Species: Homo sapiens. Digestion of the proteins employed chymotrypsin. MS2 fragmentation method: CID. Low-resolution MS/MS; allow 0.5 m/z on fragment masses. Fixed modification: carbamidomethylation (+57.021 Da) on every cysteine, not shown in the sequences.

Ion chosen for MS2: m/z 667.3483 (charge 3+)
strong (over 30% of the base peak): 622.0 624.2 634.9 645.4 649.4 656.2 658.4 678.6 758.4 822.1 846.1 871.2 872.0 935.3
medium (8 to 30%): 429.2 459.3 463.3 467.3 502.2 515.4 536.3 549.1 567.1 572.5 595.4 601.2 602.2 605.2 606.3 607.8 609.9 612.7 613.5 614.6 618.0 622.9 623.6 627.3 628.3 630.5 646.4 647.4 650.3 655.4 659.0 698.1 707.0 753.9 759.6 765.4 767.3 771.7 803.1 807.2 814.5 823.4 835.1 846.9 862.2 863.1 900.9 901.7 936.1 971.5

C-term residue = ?
That is leucine or isoleucine (L/I).

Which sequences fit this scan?
SLKDDPSQSANVLGEAQKL
Certainty: confident

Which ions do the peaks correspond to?
871.2 b17++ or b8, 935.3 b18++, 622.0 b12++, 645.4 y6, 758.4 y7, 678.6 b13++, 656.2 b6, 646.4 y6 isotope, 515.4 b10++, 707.0 b14++, 572.5 b11++, 971.5 y9, 459.3 y4

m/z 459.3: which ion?
The ion at m/z 459.3 is y4, corresponding to the last 4 residues (AQKL), charge 1+.